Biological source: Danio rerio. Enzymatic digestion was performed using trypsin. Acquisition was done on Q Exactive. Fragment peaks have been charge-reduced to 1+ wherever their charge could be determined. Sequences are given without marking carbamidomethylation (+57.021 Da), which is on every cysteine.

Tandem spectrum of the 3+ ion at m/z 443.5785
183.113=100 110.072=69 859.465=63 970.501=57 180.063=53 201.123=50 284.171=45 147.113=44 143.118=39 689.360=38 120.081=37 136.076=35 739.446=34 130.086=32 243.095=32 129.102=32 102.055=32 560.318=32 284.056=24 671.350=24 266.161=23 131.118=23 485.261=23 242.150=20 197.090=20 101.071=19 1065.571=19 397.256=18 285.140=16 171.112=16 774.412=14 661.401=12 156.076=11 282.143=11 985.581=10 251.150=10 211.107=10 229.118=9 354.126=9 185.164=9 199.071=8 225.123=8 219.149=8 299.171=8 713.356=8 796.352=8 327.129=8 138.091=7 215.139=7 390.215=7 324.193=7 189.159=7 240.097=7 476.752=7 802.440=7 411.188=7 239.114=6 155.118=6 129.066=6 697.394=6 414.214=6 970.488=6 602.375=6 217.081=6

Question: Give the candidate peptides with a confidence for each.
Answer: EVLQGLEYLHK - secure, 99%

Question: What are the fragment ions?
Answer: 101.07 -> Q immonium | 102.06 -> a1 | 110.07 -> H immonium | 129.10 -> y1-H2O | 130.09 -> y1-NH3 | 136.08 -> Y immonium | 143.12 -> internal GL-CO | 147.11 -> y1 | 171.11 -> internal GL | 201.12 -> a2 | 211.11 -> b2-H2O | 229.12 -> b2 | 242.15 -> internal LQ | 251.15 -> internal LH | 266.16 -> y2-H2O | 284.17 -> y2 | 299.17 -> internal LQG | 324.19 -> b3-H2O | 397.26 -> y3 | 414.21 -> internal YLH | 485.26 -> y8-H2O(2+) | 560.32 -> y4 | 671.35 -> y5-H2O | 689.36 -> y5 | 802.44 -> y6 | 859.47 -> y7 | 970.50 -> y8-NH3

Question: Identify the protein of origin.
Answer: Serine/threonine-protein kinase OSR1 (oxsr1b, Q6NWY2), residues 129 to 139.

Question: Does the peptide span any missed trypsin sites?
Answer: None were missed.

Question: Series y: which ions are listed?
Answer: y1, y2, y3, y4, y5, y6 and y7.